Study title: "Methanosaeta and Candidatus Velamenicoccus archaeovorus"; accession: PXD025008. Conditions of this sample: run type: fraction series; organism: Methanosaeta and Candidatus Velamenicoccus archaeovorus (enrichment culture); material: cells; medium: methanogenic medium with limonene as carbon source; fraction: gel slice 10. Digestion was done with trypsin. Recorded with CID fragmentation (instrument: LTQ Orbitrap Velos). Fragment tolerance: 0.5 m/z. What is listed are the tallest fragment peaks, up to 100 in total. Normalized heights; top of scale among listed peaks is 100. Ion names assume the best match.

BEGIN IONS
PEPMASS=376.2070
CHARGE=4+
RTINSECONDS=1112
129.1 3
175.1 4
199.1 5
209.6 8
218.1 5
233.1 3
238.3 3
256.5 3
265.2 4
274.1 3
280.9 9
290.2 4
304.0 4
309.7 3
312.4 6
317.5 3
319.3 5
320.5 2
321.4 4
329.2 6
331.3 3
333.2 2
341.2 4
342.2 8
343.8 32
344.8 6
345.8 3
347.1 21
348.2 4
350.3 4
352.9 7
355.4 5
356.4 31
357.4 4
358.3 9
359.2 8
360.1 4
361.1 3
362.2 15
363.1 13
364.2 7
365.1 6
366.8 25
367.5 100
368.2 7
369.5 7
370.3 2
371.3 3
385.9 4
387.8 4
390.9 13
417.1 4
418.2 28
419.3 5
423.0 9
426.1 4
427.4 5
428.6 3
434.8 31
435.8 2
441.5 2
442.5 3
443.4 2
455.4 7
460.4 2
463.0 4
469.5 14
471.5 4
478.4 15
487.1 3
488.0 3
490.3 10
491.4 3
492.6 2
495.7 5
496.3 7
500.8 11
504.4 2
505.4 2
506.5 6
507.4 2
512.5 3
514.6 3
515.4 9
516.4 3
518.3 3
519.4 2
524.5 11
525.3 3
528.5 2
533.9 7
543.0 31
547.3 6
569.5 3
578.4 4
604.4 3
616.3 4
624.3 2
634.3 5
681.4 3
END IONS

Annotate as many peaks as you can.
218.1 y2 +AK, 347.1 y3 +E, 418.2 y4 +A, 547.3 y5 +E, 524.5 y10++, 342.2 b3 +KVN, 455.4 b4 +L, 434.8 b8++, 478.4 b9++ +S, 543.0 b10++ +E, 515.4 y10-H2O++, 469.5 b9-H2O++, 419.3 y4 iso1

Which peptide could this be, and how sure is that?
{"KVNLGKPMSEAEAK": "99%"}

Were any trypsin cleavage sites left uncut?
1, located after K1.

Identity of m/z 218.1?
Assignment for m/z 218.1: y2, i.e. the last 2 residues (AK), charge 1+.

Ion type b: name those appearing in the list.
b3, b4, b8, b9 and b10.

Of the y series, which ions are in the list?
y2, y3, y4, y5 and y10.